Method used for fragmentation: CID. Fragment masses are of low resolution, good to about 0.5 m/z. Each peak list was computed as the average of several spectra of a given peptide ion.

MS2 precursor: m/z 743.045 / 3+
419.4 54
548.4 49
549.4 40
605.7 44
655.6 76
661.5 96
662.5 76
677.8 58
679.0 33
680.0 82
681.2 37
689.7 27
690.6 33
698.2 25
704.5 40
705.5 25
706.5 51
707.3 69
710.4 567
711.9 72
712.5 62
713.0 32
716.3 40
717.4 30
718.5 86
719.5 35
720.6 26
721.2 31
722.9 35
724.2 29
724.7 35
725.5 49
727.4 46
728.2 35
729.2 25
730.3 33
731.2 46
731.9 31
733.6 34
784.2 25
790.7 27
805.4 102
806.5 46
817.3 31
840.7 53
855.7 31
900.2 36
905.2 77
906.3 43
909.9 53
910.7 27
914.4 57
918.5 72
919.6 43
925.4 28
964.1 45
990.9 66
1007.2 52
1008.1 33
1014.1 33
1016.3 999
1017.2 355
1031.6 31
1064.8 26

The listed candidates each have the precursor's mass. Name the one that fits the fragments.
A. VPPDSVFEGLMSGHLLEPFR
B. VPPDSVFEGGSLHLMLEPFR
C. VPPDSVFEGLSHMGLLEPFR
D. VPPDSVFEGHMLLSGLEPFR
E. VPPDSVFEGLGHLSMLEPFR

Option D. The number of matched b and y ions is 12 for A, 12 for B, 12 for C, 17 for D and 12 for E.

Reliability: 99%
Fragment annotation:
- y3, 419.4
- y4, 548.4
- y5, 661.5
- y6, 718.5
- y7, 805.4
- y9, 1031.6
- y18^2+, 1016.3
- y19^3+, 710.4
- y6 isotope, 719.5
- y7 isotope, 806.5